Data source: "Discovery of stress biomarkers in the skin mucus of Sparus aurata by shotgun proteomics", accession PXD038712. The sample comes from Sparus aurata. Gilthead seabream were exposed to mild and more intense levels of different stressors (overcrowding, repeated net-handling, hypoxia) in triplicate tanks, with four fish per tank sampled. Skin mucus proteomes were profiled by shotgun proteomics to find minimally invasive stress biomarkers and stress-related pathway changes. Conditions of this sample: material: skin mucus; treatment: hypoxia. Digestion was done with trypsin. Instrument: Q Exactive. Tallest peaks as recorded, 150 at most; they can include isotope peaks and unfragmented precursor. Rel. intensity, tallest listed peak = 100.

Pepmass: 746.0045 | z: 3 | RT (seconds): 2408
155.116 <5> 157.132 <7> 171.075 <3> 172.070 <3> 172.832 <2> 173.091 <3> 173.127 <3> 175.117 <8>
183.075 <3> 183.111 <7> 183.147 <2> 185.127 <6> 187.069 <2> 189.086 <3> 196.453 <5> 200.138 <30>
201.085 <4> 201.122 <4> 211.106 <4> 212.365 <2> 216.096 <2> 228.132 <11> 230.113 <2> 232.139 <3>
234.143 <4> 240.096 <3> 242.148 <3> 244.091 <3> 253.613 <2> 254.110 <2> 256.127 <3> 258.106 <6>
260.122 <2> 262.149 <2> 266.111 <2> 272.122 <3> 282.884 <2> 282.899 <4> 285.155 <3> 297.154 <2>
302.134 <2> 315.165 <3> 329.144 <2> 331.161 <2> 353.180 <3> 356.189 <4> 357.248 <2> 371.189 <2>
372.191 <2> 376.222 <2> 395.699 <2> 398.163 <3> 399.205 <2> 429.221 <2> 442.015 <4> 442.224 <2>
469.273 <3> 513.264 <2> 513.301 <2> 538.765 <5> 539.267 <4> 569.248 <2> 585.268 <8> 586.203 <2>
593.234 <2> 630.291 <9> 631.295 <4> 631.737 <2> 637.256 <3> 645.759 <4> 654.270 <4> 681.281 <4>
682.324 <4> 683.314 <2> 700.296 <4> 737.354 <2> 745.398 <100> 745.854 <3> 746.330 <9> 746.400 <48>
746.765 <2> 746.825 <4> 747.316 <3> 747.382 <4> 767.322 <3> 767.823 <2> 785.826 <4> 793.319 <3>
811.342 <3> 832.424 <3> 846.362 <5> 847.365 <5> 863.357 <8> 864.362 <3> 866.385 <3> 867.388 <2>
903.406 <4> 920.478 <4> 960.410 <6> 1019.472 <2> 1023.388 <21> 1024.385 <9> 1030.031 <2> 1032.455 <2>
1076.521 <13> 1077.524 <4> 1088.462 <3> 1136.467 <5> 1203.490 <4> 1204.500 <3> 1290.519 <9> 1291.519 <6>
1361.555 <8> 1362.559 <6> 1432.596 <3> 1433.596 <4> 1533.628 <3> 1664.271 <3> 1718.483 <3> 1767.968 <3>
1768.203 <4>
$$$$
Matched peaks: 175.117 [y1+], 200.138 [a2+], 211.106 [b2-NH3+], 228.132 [b2+], 230.113 [internal AAS], 260.122 [internal STA], 262.149 [y2+], 297.154 [b3-H2O+], 315.165 [b3+], 331.161 [internal STAA], 399.205 [y3+], 630.291 [y6+], 631.295 [y6+ isotope], 637.256 [y12-NH3++], 645.759 [y12++], 681.281 [y13++], 767.322 [y15++], 767.823 [y15++ isotope], 846.362 [y8+], 847.365 [y8+ isotope], 960.410 [y9+], 1088.462 [y10+], 1203.490 [y11+], 1204.500 [y11+ isotope], 1290.519 [y12+], 1291.519 [y12+ isotope], 1361.555 [y13+], 1362.559 [y13+ isotope], 1432.596 [y14+], 1433.596 [y14+ isotope], 1533.628 [y15+]
Possible identities:
  NLSTSLSTAASDQNTDSSGHSR - 0.99
Modified residues: none
Theoretical neutral mass: 2235.0000 Da
Mass error: -3.7 ppm
Matched intensity: 26%
Backbone bonds with an ion: 14 of 21
From protein: Shroom family member 2 (SHROOM2, A0A671WB49)
Location: 510-531
Precursor neutral mass: 2234.992 Da
Residues whose order the peaks leave open: N1-L2, T4-S7, T15-D16, S17-G19